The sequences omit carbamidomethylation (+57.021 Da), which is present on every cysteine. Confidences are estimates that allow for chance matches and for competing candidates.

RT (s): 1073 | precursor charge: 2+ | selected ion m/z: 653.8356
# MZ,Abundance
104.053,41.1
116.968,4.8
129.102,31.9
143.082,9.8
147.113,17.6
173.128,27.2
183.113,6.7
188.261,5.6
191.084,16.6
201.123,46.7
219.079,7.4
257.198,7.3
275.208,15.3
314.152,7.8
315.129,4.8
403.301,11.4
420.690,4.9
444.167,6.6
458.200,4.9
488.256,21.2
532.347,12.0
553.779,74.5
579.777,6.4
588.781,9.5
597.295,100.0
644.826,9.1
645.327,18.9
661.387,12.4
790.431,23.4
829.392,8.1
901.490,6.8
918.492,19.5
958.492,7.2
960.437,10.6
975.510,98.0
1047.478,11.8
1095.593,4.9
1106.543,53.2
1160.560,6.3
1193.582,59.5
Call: ISMGQEEEKKK (confidence 99%)
PTMs: none
Formula: C54H95N15O20S
Calculated monoisotopic mass: 1305.6599 Da
Protein: Ornithine transcarbamylase, mitochondrial (OTC, P00480)
Labelled peaks: y_1 at 147.113, y_2 at 275.208, y_3 at 403.301, y_4 at 532.347, y_5 at 661.387, y_6 at 790.431, y_7 at 918.492, y_8 at 975.510, y_8++ at 488.256, y_9 at 1106.543, y_9++ at 553.779, y_10 at 1193.582, y_10++ at 597.295, b_2 at 201.123, b_10 at 1160.560, y_1-H2O at 129.102, y_2-H2O at 257.198, y_10-NH3++ at 588.781, b_2-H2O at 183.113, b_3-H2O at 314.152, a_2 at 173.128, prec-H2O++ at 644.826, prec-NH3++ at 645.327, internal SM-CO at 191.084, internal SM at 219.079, internal GQE at 315.129, imm M at 104.053

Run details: The sample comes from Homo sapiens. How were the ions fragmented? By HCD.